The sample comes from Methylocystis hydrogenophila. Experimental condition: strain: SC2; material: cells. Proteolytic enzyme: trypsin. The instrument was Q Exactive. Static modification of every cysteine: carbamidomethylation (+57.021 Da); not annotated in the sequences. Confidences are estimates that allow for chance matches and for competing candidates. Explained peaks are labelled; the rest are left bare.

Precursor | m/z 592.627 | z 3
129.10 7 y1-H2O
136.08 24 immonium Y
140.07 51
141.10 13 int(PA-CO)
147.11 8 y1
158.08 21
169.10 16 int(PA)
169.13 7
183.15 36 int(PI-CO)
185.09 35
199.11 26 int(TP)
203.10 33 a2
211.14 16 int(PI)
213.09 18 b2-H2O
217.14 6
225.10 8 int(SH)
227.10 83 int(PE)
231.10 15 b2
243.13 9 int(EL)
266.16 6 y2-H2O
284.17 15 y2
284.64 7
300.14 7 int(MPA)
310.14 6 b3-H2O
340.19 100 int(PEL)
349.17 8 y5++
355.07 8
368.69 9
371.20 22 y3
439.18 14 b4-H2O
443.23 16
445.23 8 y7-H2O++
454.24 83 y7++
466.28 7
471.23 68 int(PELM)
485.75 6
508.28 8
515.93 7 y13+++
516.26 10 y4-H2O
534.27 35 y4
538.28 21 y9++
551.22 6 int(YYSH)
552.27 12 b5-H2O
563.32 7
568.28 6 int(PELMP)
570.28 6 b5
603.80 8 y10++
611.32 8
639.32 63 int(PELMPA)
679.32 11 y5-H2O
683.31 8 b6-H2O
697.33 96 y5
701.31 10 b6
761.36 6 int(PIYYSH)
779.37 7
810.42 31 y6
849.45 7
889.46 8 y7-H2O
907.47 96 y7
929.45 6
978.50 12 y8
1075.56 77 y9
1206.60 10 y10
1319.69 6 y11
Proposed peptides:
  ETPELMPAPIYYSHK | confident
Modifications: none; Elemental formula: C82H122N18O24S; Monoisotopic mass: 1774.8600 Da; Share of listed intensity explained: 85%; Bonds covered: 12 of 14; Residues the ladder does not order: E1-T2, P3-E4